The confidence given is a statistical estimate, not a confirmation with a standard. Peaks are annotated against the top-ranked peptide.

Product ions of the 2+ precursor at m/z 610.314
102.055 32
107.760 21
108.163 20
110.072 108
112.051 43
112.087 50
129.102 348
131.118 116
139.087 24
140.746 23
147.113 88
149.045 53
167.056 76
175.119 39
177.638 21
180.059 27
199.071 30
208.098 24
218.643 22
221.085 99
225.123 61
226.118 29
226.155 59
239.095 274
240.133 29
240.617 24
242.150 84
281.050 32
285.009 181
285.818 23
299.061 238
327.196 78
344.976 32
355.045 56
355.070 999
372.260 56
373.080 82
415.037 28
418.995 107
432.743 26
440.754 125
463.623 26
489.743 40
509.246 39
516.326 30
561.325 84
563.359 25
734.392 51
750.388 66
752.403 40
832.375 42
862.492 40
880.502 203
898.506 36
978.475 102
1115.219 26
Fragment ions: no ion series assigned
Possible sequences: no confident match

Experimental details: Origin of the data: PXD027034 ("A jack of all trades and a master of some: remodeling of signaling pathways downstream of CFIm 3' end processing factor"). The specimen is from Homo sapiens. Urea lysis, reduction and alkylation, Lys-C/trypsin digestion, C18 desalting, TMT 6-plex labelling, IMAC phosphopeptide enrichment; nano-LC C18 90 min gradient, Q Exactive HF, top-10 data-dependent acquisition. The sample: material: cultured cells (cell line). Instrument of acquisition: Q Exactive HF.